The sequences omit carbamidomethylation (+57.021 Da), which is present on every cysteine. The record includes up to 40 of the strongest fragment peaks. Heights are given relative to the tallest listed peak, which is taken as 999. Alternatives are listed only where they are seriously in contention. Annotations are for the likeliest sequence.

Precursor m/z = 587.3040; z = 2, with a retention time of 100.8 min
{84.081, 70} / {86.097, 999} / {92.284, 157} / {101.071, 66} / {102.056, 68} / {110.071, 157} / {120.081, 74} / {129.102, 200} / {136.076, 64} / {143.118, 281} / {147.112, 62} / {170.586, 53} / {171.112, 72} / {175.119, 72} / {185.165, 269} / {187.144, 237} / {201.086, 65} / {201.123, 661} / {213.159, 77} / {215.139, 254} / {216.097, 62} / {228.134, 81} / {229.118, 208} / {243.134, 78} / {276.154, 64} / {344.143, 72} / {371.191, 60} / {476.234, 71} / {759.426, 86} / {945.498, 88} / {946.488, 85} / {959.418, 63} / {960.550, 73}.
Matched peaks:
147.112	y1
276.154	y2
476.234	y4
759.426	y7
945.498	y9
229.118	b2
344.143	b3
129.102	y1-H2O
201.123	a2
143.118	internal VA-CO
171.112	internal VA
185.165	internal IV-CO
201.086	internal AE
213.159	internal IV
371.191	internal LDAA
84.081	K-NH3 immonium
86.097	L/I immonium
102.056	E immonium
First choice: DLDAAIVAEEK
Assignment confidence: confident, 99%
Elemental formula: C50H84N12O20
Precursor error: +0.8 ppm
Share of listed intensity explained: 69%
Cleavages seen: 6 of 10
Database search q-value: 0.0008
Order not fixed by the main ion series: D1-L2, A5-V7, A8-E9

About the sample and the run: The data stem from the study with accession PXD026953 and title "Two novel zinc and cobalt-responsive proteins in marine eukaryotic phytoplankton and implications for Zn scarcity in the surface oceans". The study asks how marine diatoms respond at the proteome level to scarce zinc and cobalt, and identifies two Zn/Co responsive proteins (ZCRP-A and ZCRP-B). In this dataset, Thalassiosira pseudonana cultures grown with added zinc (no cobalt) or with a range of added cobalt (no zinc) were analysed by label-free global proteomics. Sample details: organism: Thalassiosira pseudonana; strain: CCMP1335; material: whole cells; treatment: zinc added (no cobalt); time: log phase; medium: EDTA-buffered trace metal seawater medium. Cleavage enzyme: trypsin. Tandem mass spectra were obtained on Q Exactive.